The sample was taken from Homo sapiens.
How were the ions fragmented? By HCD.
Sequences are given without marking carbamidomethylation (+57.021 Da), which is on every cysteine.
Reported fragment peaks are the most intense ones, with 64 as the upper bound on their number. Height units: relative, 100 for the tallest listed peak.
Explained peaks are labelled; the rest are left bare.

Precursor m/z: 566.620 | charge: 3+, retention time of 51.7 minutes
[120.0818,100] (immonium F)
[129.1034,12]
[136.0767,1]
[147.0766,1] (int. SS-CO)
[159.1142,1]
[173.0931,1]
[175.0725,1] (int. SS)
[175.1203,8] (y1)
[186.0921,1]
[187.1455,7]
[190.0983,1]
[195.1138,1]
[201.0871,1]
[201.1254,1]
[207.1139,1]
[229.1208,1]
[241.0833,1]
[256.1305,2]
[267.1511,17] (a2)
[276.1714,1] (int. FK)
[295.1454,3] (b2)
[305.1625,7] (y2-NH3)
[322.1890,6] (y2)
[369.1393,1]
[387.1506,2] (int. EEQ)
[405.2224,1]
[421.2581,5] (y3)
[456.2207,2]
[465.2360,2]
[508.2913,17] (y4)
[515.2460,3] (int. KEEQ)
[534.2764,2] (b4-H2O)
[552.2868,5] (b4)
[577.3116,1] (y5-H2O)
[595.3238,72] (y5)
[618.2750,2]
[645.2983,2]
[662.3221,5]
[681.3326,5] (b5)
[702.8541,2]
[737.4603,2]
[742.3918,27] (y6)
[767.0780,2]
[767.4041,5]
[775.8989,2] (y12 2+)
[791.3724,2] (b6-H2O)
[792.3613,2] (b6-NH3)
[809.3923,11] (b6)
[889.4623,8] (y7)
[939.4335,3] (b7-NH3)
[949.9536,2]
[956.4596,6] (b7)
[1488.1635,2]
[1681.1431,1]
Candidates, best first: {"FFKEEQFFSSVFR": "99%"}
PTMs: none | Backbone bonds with an ion: 11 of 12 | Species: Homo sapiens | Observed mass: 1696.838 Da | Residues whose order the peaks leave open: K3-E4